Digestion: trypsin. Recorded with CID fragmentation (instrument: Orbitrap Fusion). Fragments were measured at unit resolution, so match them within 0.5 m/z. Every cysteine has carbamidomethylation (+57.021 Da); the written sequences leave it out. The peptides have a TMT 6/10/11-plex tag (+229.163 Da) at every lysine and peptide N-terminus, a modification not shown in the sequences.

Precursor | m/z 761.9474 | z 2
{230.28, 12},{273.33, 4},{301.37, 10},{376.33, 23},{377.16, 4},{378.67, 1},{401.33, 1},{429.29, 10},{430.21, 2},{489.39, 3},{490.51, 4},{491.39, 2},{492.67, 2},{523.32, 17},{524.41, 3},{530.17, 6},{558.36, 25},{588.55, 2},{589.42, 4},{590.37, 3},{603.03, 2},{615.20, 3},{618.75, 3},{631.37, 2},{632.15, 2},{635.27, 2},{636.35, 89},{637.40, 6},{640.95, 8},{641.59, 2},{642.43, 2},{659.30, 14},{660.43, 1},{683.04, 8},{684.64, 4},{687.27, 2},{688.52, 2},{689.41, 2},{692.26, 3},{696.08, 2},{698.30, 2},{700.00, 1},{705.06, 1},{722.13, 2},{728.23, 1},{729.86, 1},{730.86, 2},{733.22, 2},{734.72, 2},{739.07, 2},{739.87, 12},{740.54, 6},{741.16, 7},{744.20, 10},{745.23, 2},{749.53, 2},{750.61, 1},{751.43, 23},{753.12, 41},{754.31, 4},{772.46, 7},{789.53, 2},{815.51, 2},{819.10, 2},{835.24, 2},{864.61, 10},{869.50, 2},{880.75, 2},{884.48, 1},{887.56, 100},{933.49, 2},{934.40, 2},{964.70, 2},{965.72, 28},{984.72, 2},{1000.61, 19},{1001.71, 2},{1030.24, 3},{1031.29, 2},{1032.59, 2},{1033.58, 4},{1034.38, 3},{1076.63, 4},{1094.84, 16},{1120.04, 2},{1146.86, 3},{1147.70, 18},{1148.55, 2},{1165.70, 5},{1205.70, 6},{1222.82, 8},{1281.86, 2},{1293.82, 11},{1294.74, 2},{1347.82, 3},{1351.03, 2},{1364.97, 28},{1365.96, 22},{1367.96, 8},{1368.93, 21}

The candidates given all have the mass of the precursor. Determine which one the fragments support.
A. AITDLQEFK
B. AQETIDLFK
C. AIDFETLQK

AQETIDLFK, option B. Ion types: b and y; matched: 6 for A, 16 for B and 4 for C.

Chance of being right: 99%
Peak labels: 273.33 (a1), 301.37 (b1), 376.33 (y1), 377.16 (y1 M+1), 429.29 (b2), 430.21 (b2 M+1), 523.32 (y2), 524.41 (y2 M+1), 558.36 (b3), 631.37 (a4), 636.35 (y3), 637.40 (y3 M+1), 659.30 (b4), 660.43 (b4 M+1), 751.43 (y4), 753.12 (precursor-H2O 2+), 772.46 (b5), 864.61 (y5), 887.56 (b6), 965.72 (y6), 1000.61 (b7), 1001.71 (b7 M+1), 1076.63 (y7-H2O), 1094.84 (y7), 1147.70 (b8), 1148.55 (b8 M+1), 1205.70 (y8-NH3), 1222.82 (y8)